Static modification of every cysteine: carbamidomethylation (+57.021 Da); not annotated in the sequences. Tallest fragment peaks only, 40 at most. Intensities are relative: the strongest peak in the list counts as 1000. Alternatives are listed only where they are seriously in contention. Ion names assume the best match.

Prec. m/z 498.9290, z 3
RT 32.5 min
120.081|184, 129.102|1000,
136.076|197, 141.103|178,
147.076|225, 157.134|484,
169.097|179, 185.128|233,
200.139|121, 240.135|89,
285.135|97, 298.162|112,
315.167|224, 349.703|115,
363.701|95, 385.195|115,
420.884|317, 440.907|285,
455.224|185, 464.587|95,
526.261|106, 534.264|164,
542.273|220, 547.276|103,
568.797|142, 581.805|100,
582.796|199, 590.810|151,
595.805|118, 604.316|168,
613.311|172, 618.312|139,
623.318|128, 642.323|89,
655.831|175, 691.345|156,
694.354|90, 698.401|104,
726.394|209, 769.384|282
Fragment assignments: {"147.076": "y2 +AG", "315.167": "y4 +PA", "769.384": "y8", "385.195": "y8 2+", "655.831": "y12 2+", "691.345": "y13 2+ +A", "185.128": "b2 +LA", "726.394": "b6", "363.701": "b6 2+", "590.810": "b10 2+", "581.805": "b10-H2O 2+", "157.134": "a2", "698.401": "a6", "240.135": "int. PAA", "455.224": "int. PDKN", "542.273": "int. KEFH", "623.318": "int. PDKNPA", "120.081": "imm F"}
Possible sequences:
  LAKEFHPDKNPAAG [0.90]
Modifications: none | Elemental formula: C67H103N19O20 | Calculated monoisotopic mass: 1493.7627 Da | Mass error: +1.7 ppm | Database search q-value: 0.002 | Protein match: DnaJ homolog subfamily A member 2-like (LOC113501015, A0A7E5WAV9) | Protein positions: 28-41 | Organism: Trichoplusia ni | Observed mass: 1493.765 Da | Peptide ends: one end was not made by the enzyme

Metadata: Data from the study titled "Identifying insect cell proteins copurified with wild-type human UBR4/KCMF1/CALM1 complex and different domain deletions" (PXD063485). Species of origin: Trichoplusia ni. Sample details: strain: High Five cells; material: purified recombinant human UBR4/KCMF1/CALM1 complex with copurified insect proteins; extract: HisTrap affinity and size-exclusion purification. The protease here was Asp-N. The fragmentation method was HCD, and the measurements were made on Orbitrap Exploris 480.